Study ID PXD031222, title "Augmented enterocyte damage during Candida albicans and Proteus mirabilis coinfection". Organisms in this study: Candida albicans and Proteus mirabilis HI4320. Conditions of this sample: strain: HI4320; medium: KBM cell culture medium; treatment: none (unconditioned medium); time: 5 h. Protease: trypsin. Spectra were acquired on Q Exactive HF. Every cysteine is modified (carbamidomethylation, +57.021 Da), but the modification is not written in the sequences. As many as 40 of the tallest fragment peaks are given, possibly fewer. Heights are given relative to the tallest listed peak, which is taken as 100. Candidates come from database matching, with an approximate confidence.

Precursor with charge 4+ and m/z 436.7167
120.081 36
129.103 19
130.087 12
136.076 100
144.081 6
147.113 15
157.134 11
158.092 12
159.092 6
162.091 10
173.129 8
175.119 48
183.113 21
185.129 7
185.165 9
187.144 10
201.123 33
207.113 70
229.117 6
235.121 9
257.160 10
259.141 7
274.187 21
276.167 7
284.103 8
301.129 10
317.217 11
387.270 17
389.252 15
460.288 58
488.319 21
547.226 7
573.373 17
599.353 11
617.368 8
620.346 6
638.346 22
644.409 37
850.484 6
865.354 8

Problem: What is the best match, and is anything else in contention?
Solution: YHPHGDSAVYETIVR
Conf.: 99%
Could also be: none in contention

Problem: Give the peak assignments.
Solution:
136.076 → imm Y
158.092 → y1-NH3
175.119 → y1
257.160 → y2-NH3
274.187 → y2
301.129 → b2
387.270 → y3
488.319 → y4
599.353 → y5-H2O
617.368 → y5
865.354 → b8

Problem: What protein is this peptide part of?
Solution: DNA gyrase subunit A (gyrA, B4EZ29, Proteus mirabilis), residues 77 to 91.

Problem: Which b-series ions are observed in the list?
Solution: b2 and b8.

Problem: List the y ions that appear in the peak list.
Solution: y1, y2, y3, y4 and y5.

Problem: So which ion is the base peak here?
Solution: m/z 136.076 is identified as imm Y, representing the immonium ion of tyrosine.